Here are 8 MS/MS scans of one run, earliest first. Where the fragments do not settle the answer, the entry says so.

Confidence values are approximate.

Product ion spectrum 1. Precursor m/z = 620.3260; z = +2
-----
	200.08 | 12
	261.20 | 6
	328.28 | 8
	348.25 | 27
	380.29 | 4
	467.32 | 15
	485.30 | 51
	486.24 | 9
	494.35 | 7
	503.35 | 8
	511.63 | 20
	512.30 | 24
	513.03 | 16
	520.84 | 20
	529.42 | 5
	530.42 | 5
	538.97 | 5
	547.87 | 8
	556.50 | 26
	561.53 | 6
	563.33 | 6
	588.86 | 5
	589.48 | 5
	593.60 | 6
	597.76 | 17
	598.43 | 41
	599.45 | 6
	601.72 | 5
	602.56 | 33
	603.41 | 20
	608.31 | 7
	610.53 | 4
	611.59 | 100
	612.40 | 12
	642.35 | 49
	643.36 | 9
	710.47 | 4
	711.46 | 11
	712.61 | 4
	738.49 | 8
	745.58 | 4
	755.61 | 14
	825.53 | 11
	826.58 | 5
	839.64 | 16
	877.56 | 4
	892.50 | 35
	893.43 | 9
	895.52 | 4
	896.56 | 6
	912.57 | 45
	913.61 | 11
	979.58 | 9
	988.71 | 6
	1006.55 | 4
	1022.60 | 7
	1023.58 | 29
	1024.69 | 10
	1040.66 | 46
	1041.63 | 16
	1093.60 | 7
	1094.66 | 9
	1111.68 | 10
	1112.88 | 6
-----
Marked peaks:
| m/z | ion |
|---|---|
| 261.20 | y2 |
| 348.25 | y3 |
| 485.30 | y4 |
| 598.43 | y5 |
| 711.46 | y6 |
| 825.53 | y7 |
| 912.57 | y8 |
| 1040.66 | y9 |
| 520.84 | y9^2+ |
| 1111.68 | y10 |
| 556.50 | y10^2+ |
| 200.08 | b2 |
| 328.28 | b3 |
| 529.42 | b5 |
| 642.35 | b6 |
| 755.61 | b7 |
| 892.50 | b8 |
| 979.58 | b9 |
| 467.32 | y4-18 |
| 895.52 | y8-17 |
| 1022.60 | y9-18 |
| 1023.58 | y9-17 |
| 1094.66 | y10-17 |
| 512.30 | b5-17 |
| 738.49 | b7-17 |
| 611.59 | prec-18^2+ |
| 486.24 | y4 iso1 |
| 599.45 | y5 iso1 |
| 643.36 | b6 iso1 |
| 712.61 | y6 iso1 |
| 826.58 | y7 iso1 |
| 893.43 | b8 iso1 |
| 913.61 | y8 iso1 |
| 1024.69 | y9-17 iso1 |
| 1041.63 | y9 iso1 |
| 1112.88 | y10 iso1 |
Top candidate: [+57.0215]-AAQSNLIHSNK
Match confidence: 85%
Chemical formula: C51H86N18O18 | Error: +0.6 ppm | Matched intensity: 74% | Backbone bonds with an ion: 9 of 10 | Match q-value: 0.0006 | Protein: Small ribosomal subunit protein bS20 (rpsT, A6QHC8) | Precursor neutral mass: 1238.637 Da

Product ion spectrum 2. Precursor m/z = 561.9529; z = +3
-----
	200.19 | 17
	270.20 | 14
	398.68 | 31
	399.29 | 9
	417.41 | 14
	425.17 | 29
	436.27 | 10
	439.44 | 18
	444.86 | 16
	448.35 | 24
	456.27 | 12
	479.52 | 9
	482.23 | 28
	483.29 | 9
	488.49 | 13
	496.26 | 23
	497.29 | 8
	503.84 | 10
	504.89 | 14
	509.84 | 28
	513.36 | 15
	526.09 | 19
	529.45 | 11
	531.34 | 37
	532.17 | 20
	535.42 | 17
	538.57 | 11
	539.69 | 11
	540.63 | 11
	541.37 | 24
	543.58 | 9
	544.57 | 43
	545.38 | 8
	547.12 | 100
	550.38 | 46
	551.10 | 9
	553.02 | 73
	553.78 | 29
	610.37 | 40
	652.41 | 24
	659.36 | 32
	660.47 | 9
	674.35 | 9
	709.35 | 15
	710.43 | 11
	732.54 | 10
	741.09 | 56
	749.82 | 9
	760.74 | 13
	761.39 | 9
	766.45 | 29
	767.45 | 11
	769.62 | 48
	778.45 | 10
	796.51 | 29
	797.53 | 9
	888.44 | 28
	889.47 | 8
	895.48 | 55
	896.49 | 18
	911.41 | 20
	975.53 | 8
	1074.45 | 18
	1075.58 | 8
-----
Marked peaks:
| m/z | ion |
|---|---|
| 425.17 | y3 |
| 610.37 | y4 |
| 709.35 | y5 |
| 796.51 | y6 |
| 398.68 | y6^2+ |
| 911.41 | y7 |
| 456.27 | y7^2+ |
| 270.20 | b2 |
| 531.34 | b4 |
| 659.36 | b5 |
| 888.44 | b7 |
| 444.86 | b7^2+ |
| 975.53 | b8 |
| 488.49 | b8^2+ |
| 1074.45 | b9 |
| 769.62 | b12^2+ |
| 660.47 | b5 iso1 |
| 797.53 | y6 iso1 |
| 889.47 | b7 iso1 |
| 1075.58 | b9 iso1 |
Top candidate: RLFNQNDSVK[+57.0215]YDK
Match confidence: 45%
Other possibilities: RLFNQNDSVKYD[+57.0215]K, 20%; RLFNQNDSVKYDK[+57.0215], 5%
Positional isomers that this scan does not fully resolve.
Precursor neutral mass: 1682.837 Da

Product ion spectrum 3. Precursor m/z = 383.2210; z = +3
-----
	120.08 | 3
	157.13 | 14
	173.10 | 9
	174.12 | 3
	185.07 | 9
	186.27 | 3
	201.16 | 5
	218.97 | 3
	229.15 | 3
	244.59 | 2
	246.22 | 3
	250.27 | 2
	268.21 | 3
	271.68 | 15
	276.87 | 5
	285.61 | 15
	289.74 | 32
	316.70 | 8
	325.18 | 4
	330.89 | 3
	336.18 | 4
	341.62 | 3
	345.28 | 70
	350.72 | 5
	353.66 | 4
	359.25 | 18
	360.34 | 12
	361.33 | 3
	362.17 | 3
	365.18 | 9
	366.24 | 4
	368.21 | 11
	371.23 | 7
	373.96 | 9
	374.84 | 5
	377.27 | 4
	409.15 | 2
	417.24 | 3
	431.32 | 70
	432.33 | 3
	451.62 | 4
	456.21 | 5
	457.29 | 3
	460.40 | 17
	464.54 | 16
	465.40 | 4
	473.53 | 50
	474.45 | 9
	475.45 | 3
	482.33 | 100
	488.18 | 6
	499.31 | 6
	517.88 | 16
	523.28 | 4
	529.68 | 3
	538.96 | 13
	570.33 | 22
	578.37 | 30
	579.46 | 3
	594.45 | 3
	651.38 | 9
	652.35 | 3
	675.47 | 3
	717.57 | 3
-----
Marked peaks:
| m/z | ion |
|---|---|
| 246.22 | y2 |
| 431.32 | y4 |
| 578.37 | y5 |
| 289.74 | y5^2+ |
| 325.18 | y6^2+ |
| 482.33 | y8^2+ |
| 538.96 | y9^2+ |
| 185.07 | b2 |
| 499.31 | b4 |
| 570.33 | b5 |
| 285.61 | b5^2+ |
| 717.57 | b6 |
| 359.25 | b6^2+ |
| 229.15 | y2-17 |
| 473.53 | y8-18^2+ |
| 157.13 | a2 |
| 120.08 | imm F |
| 432.33 | y4 iso1 |
| 579.46 | y5 iso1 |
Top candidate: AIK[+57.0215]EAFANVK
Match confidence: 45%
Other possibilities: AIKE[+57.0215]AFANVK, 25%
Positional isomers that this scan does not fully resolve.
Precursor neutral mass: 1146.641 Da

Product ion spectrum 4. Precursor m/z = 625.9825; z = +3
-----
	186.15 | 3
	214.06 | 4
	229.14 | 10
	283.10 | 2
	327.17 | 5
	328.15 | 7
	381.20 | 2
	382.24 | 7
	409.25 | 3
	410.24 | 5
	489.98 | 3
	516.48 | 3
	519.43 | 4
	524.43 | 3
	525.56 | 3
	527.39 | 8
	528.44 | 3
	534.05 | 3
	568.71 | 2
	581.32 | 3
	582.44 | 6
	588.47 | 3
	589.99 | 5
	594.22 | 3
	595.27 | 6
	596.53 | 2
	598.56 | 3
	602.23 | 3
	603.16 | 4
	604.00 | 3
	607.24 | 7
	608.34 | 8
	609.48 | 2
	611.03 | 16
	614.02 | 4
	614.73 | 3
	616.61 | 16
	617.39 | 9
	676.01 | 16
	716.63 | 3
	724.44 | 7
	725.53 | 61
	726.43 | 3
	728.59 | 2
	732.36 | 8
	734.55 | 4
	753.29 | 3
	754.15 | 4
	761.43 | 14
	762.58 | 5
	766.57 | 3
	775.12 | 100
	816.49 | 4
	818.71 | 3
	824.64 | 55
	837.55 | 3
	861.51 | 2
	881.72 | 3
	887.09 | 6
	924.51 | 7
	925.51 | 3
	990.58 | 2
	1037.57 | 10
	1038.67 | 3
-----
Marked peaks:
| m/z | ion |
|---|---|
| 753.29 | y6 |
| 676.01 | y11^2+ |
| 725.53 | y12^2+ |
| 775.12 | y13^2+ |
| 824.64 | y14^2+ |
| 229.14 | b2 |
| 328.15 | b3 |
| 734.55 | b13^2+ |
| 410.24 | b4-17 |
Top candidate: [+57.0215]-GNVVVFHANKNDDYVK
Match confidence: 65%
Precursor neutral mass: 1874.926 Da

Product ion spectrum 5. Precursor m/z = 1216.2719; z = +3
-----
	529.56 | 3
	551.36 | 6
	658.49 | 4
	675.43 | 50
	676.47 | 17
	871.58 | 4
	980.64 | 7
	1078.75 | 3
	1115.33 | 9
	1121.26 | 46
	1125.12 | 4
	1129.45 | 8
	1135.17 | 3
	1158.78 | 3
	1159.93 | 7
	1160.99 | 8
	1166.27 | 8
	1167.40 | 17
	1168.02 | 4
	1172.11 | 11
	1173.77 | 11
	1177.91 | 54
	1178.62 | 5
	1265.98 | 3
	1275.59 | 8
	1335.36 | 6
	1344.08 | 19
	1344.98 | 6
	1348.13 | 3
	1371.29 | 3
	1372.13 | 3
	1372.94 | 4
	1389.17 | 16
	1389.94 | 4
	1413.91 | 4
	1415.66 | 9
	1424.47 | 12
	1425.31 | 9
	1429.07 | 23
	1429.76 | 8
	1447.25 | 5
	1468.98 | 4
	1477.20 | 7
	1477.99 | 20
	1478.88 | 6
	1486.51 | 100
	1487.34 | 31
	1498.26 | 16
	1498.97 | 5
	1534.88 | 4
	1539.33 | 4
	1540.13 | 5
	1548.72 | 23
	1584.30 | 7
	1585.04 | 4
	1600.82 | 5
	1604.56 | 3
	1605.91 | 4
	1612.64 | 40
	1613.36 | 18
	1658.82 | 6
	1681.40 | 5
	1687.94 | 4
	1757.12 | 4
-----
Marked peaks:
| m/z | ion |
|---|---|
| 675.43 | y6 |
| 1275.59 | y12 |
| 1372.94 | y13 |
| 980.64 | y18^2+ |
| 1389.17 | y25^2+ |
| 1424.47 | y26^2+ |
| 1498.26 | y27^2+ |
| 1548.72 | y28^2+ |
| 1584.30 | y29^2+ |
| 1612.64 | y30^2+ |
| 1681.40 | y31^2+ |
| 1121.26 | y31^3+ |
| 551.36 | b6 |
| 1429.76 | b14 |
| 1687.94 | b16 |
| 1344.08 | b25^2+ |
| 1429.07 | b27^2+ |
| 1486.51 | b28^2+ |
| 658.49 | y6-17 |
| 1415.66 | y26-18^2+ |
| 1115.33 | y31-18^3+ |
| 1172.11 | y33-18^3+ |
| 1177.91 | y33^3+ or b22-18^2+ |
| 676.47 | y6 iso1 |
Top candidate: DGIHGATFASEELTEESESKRPSVQ[+0.9840]IGDPFVGKK
Match confidence: 80%
Precursor neutral mass: 3645.794 Da

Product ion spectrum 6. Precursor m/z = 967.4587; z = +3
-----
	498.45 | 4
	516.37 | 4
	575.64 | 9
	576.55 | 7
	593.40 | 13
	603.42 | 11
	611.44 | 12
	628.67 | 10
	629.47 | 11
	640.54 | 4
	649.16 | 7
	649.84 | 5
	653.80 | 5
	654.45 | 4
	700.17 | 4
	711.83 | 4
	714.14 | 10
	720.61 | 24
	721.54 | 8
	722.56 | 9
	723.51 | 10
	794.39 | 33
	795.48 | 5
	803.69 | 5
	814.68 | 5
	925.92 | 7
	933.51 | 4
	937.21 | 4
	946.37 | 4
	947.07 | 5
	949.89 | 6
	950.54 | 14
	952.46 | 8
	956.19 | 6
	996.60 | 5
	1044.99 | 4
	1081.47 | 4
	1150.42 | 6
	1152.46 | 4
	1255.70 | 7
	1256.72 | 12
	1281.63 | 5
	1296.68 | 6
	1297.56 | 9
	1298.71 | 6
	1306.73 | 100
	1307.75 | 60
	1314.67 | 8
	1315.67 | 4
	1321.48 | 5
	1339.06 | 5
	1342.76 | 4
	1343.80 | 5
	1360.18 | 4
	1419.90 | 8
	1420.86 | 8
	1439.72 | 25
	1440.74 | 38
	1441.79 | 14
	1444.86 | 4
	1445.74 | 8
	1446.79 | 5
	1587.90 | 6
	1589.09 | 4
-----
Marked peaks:
| m/z | ion |
|---|---|
| 498.45 | y9^2+ |
| 1255.70 | y11 |
| 628.67 | y11^2+ |
| 1342.76 | y12 |
| 1439.72 | y13 |
| 720.61 | y13^2+ |
| 794.39 | y14^2+ |
| 1314.67 | b12 |
| 1150.42 | b11-17 |
| 1296.68 | b12-18 |
| 1297.56 | b12-17 |
| 722.56 | b13-18^2+ |
| 1298.71 | b12-17 iso1 |
| 1315.67 | b12 iso1 |
Top candidate: QPTPDKAEDNAFFPSPYSLSQ[+0.9840]YTAPK
Match confidence: 70%
Precursor neutral mass: 2899.354 Da

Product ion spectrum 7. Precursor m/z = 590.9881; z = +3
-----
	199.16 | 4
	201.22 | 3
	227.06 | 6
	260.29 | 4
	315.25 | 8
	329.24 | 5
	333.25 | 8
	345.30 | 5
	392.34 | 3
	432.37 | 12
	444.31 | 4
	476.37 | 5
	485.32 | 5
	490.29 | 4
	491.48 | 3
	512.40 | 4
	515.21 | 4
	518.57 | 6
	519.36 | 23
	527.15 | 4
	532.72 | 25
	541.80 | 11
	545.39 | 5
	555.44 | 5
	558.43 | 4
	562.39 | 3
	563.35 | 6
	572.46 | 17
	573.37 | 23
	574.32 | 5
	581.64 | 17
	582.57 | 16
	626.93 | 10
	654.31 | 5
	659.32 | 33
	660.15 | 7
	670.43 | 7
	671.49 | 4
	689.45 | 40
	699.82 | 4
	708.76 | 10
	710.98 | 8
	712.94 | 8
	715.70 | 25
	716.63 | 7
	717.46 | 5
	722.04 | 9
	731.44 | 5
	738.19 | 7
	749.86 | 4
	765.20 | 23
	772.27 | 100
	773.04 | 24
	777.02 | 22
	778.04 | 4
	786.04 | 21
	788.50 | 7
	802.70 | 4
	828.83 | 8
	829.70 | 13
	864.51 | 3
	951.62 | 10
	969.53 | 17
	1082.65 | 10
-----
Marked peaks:
| m/z | ion |
|---|---|
| 333.25 | y2 |
| 432.37 | y3 |
| 519.36 | y4 |
| 260.29 | y4^2+ |
| 689.45 | y6 |
| 345.30 | y6^2+ |
| 722.04 | y13^2+ |
| 786.04 | y14^2+ |
| 201.22 | b2 |
| 329.24 | b3 |
| 969.53 | b9 |
| 485.32 | b9^2+ |
| 1082.65 | b10 |
| 541.80 | b10^2+ |
| 626.93 | b12^2+ |
| 670.43 | b13^2+ |
| 315.25 | y2-18 |
| 572.46 | y5-18 |
| 573.37 | y5-17 |
| 712.94 | y13-18^2+ |
| 777.02 | y14-18^2+ |
| 951.62 | b9-18 |
| 710.98 | b14-18^2+ |
| 574.32 | y5-17 iso1 |
Top candidate: TVQPIDVDTIVASVE[+57.0215]K
Match confidence: 60%
Other possibilities: TVQPIDVDTIVASVEK[+57.0215], 15%
Positional isomers that this scan does not fully resolve.
Precursor neutral mass: 1769.942 Da

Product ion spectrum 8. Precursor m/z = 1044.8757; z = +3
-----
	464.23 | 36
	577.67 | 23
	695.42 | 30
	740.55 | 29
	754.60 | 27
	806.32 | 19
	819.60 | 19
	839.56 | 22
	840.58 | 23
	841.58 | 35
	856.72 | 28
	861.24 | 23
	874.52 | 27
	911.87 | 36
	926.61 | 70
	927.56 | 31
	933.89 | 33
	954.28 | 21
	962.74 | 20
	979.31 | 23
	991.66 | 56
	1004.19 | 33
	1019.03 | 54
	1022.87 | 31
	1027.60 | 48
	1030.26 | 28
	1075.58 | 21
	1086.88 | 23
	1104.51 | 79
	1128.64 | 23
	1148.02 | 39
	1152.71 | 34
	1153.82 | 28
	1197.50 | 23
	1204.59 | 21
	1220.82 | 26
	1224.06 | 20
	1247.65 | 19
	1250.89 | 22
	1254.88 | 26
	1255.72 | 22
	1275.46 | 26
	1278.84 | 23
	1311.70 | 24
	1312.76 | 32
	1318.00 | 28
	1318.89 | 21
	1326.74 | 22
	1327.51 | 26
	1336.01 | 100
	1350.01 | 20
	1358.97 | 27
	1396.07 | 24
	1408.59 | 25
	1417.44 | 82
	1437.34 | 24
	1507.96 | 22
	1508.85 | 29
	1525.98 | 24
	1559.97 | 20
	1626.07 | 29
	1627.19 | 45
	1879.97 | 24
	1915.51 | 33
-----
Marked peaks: -
Top candidate: unidentified
Precursor neutral mass: 3131.605 Da

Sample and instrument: The sample material stems from Staphylococcus aureus subsp. aureus str. Newman. Experimental condition: strain: Newman; material: cells; medium: chemically defined medium without methionine; treatment: methionine addition after methionine deprivation; dose: 10 mM methionine; time: 240 min after methionine addition; method: Orbitrap Elite, label-free. The protease here was trypsin. The spectra were recorded with CID fragmentation. The fragment scans are low resolution (about ±0.5 m/z).